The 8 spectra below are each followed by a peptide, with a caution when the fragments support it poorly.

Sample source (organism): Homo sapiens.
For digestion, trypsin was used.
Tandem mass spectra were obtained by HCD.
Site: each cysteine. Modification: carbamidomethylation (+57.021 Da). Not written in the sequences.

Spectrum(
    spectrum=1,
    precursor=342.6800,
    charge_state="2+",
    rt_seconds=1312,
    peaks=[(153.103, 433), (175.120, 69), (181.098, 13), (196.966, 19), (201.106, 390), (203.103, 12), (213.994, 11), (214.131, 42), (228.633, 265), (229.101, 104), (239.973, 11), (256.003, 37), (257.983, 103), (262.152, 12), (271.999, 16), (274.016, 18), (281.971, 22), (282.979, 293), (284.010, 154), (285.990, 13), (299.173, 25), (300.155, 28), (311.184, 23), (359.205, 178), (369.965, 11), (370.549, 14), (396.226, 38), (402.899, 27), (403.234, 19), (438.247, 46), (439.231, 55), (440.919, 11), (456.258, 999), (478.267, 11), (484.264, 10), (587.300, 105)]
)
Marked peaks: 175.120 -> y1, 262.152 -> y2, 359.205 -> y3, 456.258 -> y4, 228.633 -> y4^2, 587.300 -> y5, 229.101 -> b2, 438.247 -> y4-H2O, 439.231 -> y4-NH3, 201.106 -> a2
Matches:
1. PMPPSR: 99%
Modified residues: none

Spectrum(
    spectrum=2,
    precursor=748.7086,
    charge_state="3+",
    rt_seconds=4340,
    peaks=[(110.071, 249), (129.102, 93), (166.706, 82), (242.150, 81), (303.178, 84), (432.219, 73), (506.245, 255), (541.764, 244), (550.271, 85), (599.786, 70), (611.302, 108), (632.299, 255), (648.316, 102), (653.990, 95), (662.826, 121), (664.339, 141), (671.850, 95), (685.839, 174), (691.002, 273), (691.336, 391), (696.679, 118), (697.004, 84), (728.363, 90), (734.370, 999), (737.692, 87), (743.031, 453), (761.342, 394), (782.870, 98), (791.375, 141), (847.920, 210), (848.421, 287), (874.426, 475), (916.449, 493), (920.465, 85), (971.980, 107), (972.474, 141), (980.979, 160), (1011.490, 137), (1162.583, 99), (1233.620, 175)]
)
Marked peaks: 303.178 -> y3, 432.219 -> y4, 632.299 -> y6, 761.342 -> y7, 874.426 -> y8, 1011.490 -> y9, 506.245 -> y9^2, 541.764 -> y10^2, 662.826 -> y12^2, 791.375 -> y14^2, 847.920 -> y15^2, 916.449 -> y16^2, 611.302 -> y16^3, 653.990 -> y17^3, 696.679 -> y18^3, 550.271 -> b4, 920.465 -> b7, 1162.583 -> b9, 1233.620 -> b10, 685.839 -> b11^2, 782.870 -> y14-NH3^2, 129.102 -> a1, 743.031 -> prec-NH3^3, 242.150 -> int. IQ, 110.071 -> H immonium, 848.421 -> y15^2 M+1
Matches:
1. [Carbamyl]-LQQHIQELEAHLEAEEGAR: 99%
Modified residues: carbamylation on the N-terminus

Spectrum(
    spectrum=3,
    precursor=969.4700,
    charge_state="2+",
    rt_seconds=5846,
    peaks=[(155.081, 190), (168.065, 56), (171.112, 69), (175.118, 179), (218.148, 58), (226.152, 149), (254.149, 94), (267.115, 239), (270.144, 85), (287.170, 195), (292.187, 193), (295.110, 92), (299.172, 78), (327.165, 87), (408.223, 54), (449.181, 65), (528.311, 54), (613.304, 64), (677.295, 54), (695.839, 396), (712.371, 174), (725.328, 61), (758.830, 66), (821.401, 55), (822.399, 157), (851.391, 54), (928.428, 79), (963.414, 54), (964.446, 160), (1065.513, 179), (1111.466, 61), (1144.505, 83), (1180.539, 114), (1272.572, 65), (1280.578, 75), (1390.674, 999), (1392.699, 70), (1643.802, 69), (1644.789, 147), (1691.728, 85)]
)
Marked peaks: 175.118 -> y1, 613.304 -> y4, 712.371 -> y5, 964.446 -> y7, 1065.513 -> y8, 1180.539 -> y9, 1390.674 -> y11, 695.839 -> y11^2, 1643.802 -> y14, 822.399 -> y14^2, 295.110 -> b2, 449.181 -> b4, 267.115 -> a2, 155.081 -> int. PG, 254.149 -> int. PGV
Matches:
1. M[Oxidation]FPGVPLDTHDVFQYR: 90%
Modified residues: oxidation on M1

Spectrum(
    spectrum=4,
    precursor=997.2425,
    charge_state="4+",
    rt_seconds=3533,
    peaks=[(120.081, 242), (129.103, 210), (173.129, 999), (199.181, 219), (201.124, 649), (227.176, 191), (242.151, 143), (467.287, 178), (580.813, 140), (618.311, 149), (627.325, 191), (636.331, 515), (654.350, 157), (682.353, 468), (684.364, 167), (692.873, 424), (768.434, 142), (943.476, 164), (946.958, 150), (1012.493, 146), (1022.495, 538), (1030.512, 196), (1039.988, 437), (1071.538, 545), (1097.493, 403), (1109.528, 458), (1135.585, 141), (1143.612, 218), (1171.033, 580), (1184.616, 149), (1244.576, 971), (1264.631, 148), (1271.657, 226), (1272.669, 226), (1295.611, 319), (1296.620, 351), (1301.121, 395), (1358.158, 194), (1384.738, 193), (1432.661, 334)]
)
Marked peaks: 682.353 -> y6, 1022.495 -> y9, 1109.528 -> y10, 1295.611 -> y11, 1432.661 -> y12, 946.958 -> y16^2, 1039.988 -> y18^2, 1097.493 -> y19^2, 1171.033 -> y20^2, 1244.576 -> y21^2, 1301.121 -> y22^2, 201.124 -> b2, 618.311 -> b6, 943.476 -> b9, 1030.512 -> b10, 1271.657 -> b12, 636.331 -> b12^2, 1384.738 -> b13, 692.873 -> b13^2, 1012.493 -> b10-H2O, 627.325 -> b12-H2O^2, 684.364 -> b13-NH3^2, 173.129 -> a2, 199.181 -> int. LI-CO, 227.176 -> int. LI, 242.151 -> int. LQ, 654.350 -> int. PDLSLQ, 120.081 -> F immonium, 1272.669 -> b12 M+1, 1296.620 -> y11 M+1
Matches:
1. TVSDSKPDLSLQLIFFDGEEAFLHWSPQDSLYGSR selected as M+1: 90%
Modified residues: none

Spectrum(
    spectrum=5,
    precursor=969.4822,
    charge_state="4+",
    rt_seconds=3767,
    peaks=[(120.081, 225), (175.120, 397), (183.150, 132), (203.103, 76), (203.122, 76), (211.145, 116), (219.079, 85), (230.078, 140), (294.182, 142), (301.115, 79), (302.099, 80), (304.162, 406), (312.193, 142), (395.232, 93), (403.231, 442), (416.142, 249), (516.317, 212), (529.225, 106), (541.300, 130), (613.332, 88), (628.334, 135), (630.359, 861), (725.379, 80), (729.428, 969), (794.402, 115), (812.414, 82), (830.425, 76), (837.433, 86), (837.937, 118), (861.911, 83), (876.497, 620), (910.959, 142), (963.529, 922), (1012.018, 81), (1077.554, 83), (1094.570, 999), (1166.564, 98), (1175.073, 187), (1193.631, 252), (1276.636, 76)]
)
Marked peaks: 175.120 -> y1, 304.162 -> y2, 403.231 -> y3, 516.317 -> y4, 630.359 -> y5, 729.428 -> y6, 876.497 -> y7, 963.529 -> y8, 1094.570 -> y9, 1193.631 -> y10, 203.103 -> b2, 830.425 -> b8, 1012.018 -> b19^2, 613.332 -> y5-NH3, 395.232 -> b4-H2O, 725.379 -> b7-H2O, 812.414 -> b8-H2O, 183.150 -> int. PL-CO, 211.145 -> int. PL, 219.079 -> int. MS, 230.078 -> int. ND, 294.182 -> int. TPL-H2O, 301.115 -> int. NDA, 302.099 -> int. DAD, 312.193 -> int. TPL, 416.142 -> int. NDAD, 541.300 -> int. PLTTQ, 628.334 -> int. PLTTQS, 120.081 -> F immonium
Matches:
1. TTPLTTQSPPLASLHDTNFLNDADMVMSFVNLVER: 90%
Modified residues: none

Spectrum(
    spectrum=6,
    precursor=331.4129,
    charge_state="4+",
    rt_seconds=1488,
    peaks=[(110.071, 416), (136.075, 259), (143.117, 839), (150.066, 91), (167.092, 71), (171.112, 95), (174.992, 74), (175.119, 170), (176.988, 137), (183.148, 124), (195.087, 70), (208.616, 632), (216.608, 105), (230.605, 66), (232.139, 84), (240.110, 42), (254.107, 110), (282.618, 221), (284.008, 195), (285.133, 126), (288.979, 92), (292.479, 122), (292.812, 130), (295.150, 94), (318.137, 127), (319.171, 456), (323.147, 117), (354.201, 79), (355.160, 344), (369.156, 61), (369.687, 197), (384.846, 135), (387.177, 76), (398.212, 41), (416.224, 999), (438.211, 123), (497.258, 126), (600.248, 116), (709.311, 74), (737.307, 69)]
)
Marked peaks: 175.119 -> y1, 232.139 -> y2, 319.171 -> y3, 416.224 -> y4, 208.616 -> y4^2, 369.687 -> y8^2, 438.211 -> y9^2, 292.479 -> y9^3, 384.846 -> y12^3, 171.112 -> b2, 398.212 -> y4-H2O, 143.117 -> a2, 167.092 -> int. HG-CO, 195.087 -> int. HG, 323.147 -> int. HGAG, 110.071 -> H immonium, 136.075 -> Y immonium, 292.812 -> y9^3 M+1
Matches:
1. GLGGYHGAGHPSGR: 99%
Modified residues: none

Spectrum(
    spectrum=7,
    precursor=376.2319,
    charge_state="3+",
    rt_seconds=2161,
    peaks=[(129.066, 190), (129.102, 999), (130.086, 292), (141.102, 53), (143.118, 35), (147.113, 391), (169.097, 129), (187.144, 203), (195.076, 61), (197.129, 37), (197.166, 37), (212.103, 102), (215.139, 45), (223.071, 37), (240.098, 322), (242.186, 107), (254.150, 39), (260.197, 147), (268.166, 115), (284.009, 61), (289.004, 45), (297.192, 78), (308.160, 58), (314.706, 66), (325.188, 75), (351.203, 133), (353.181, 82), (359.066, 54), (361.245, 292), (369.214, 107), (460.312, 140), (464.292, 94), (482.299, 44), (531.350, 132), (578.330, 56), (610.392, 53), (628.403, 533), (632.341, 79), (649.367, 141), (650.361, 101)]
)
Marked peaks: 147.113 -> y1, 260.197 -> y2, 361.245 -> y3, 460.312 -> y4, 531.350 -> y5, 628.403 -> y6, 314.706 -> y6^2, 129.102 -> y1-H2O, 130.086 -> y1-NH3, 242.186 -> y2-H2O, 610.392 -> y6-H2O, 240.098 -> b2-H2O, 353.181 -> b3-H2O, 578.330 -> b5-H2O, 649.367 -> b6-H2O, 325.188 -> b6-H2O^2, 141.102 -> int. PA-CO, 169.097 -> int. PA, 187.144 -> int. TI-CO, 197.129 -> int. TI-H2O, 215.139 -> int. TI, 268.166 -> int. PAV, 297.192 -> int. KPA, 369.214 -> int. PAVT, 482.299 -> int. PAVTI
Matches:
1. Q[Deamidated]QIKPAVTIK: 70%
2. QQ[Deamidated]IKPAVTIK: 30%

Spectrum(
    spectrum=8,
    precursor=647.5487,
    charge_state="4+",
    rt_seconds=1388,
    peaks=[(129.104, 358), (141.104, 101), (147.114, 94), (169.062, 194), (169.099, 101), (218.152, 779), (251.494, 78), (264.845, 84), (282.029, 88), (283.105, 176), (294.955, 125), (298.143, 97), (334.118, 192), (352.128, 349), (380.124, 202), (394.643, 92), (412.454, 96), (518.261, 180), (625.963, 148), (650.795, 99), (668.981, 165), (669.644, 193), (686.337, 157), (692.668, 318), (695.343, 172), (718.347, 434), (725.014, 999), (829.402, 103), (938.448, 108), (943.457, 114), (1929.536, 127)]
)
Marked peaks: 147.114 -> y1, 218.152 -> y2, 518.261 -> y6, 718.347 -> y8, 695.343 -> y14^2, 938.448 -> y19^2, 625.963 -> y19^3, 668.981 -> y20^3, 692.668 -> y21^3, 725.014 -> y22^3, 129.104 -> y1-H2O, 829.402 -> y9-NH3, 686.337 -> y14-H2O^2, 169.062 -> b2-H2O, 283.105 -> b3-H2O, 141.104 -> int. PA-CO, 169.099 -> int. PA, 298.143 -> int. PAE
Matches:
1. EGNNPAEN[Deamidated]GDAKTDQAQKAEGAGDAK: 85%
Modified residues: deamidation on N8